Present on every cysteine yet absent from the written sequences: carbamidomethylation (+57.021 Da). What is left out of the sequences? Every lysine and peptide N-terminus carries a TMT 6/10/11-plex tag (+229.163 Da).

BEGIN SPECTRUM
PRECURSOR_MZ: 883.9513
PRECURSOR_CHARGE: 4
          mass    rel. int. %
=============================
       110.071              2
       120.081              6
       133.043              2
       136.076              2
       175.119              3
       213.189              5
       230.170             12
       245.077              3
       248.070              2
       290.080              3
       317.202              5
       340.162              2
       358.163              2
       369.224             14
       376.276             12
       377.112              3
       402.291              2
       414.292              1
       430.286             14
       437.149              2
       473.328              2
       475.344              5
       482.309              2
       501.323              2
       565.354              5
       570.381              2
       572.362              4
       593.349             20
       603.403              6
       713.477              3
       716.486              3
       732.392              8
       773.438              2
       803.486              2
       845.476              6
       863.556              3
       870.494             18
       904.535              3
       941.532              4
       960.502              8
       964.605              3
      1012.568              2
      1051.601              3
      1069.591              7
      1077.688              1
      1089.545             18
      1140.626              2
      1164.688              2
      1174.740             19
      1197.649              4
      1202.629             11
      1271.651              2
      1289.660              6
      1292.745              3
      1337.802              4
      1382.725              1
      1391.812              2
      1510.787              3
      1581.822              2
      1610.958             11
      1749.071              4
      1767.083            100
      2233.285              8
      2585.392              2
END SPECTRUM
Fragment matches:
y1: 175.119
y3: 369.224
y4: 482.309
y7: 773.438
y8: 870.494
y9: 941.532
y10: 1012.568
y11: 1069.591
y12: 1140.626
y13: 1197.649
y16: 1382.725
y18: 1510.787
y19: 1581.822
b2: 414.292
b3: 501.323
b4: 572.362
b5: 732.392
b6: 845.476
b7: 960.502
b8: 1089.545
b9: 1202.629
b10: 1289.660
b10-H2O: 1271.651
a3: 473.328
internal LDE: 358.163
internal SCE: 377.112
internal CEF: 437.149
immonium H: 110.071
immonium F: 120.081
immonium C(cam): 133.043
intact tag: 230.170
Best match: IASACLDELSCEFLLAGAGGAGAGAAPGPHLPPR
Certainty: 0.99
Competing matches: n/a
Mods: only the fixed ones; Molecular formula: C151[13C]4H247N42[15N]O47S2; Calculated monoisotopic mass: 3531.7805 Da; Share of listed intensity explained: 38%; Bond coverage: 22 of 33; Taxon: Homo sapiens; Measured neutral mass: 3531.776 Da; Order not fixed by the main ion series: I1-A2, C11-L15, G17-A18, G19-A21, G28-H30

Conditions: Sample organism: Homo sapiens. Sample details: material: esophageal biopsy; multiplexed: Barrett's esophagus, paired adjacent normal and non-Barrett's control biopsies. Peptides were produced with trypsin as the protease. The instrument used was Q Exactive HF-X. Note that fragments of known charge are reported as if singly charged.